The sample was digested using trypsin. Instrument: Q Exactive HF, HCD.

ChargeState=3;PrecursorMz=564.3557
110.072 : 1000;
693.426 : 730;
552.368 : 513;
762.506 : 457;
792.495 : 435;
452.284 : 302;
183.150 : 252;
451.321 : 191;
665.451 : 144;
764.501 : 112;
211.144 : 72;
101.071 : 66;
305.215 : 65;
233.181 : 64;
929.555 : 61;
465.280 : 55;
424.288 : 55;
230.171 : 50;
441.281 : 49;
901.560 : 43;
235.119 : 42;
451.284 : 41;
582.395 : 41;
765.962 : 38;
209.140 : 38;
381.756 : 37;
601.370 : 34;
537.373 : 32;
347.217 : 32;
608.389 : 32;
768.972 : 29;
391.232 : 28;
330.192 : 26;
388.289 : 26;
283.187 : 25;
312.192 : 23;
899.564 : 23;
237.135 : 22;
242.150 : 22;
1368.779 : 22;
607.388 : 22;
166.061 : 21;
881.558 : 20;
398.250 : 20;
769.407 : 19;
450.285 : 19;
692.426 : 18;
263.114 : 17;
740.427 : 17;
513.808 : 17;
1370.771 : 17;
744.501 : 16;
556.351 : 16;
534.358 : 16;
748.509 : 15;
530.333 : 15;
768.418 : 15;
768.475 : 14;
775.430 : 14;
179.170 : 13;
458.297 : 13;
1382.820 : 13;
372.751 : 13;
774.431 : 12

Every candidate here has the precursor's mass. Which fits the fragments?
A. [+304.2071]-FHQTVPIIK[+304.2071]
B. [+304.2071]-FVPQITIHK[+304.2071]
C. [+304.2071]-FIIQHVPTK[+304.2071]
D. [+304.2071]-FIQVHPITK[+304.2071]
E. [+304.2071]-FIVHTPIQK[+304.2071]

D - [+304.2071]-FIQVHPITK[+304.2071]. Matched b and y ions by option: 2 for A, 3 for B, 3 for C, 13 for D and 2 for E.

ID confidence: 0.99
Peak annotations:
101.071 Q immonium
110.072 H immonium
183.150 internal-PI-CO
209.140 internal-VH-CO
211.144 internal-PI
235.119 internal-HP
237.135 internal-VH
242.150 internal-IQ
305.215 whole tag
312.192 internal-PIT
372.751 y4-H2O 2+
381.756 y4 2+
424.288 a1
441.281 y5-H2O 2+
450.285 y5 2+
451.321 y1
452.284 b1
465.280 b5 2+
513.808 b6 2+
534.358 y2-H2O
537.373 a2
552.368 y2
665.451 y3
693.426 b3
744.501 y4-H2O
762.506 y4
764.501 a4
792.495 b4
881.558 y5-H2O
899.564 y5
901.560 a5
929.555 b5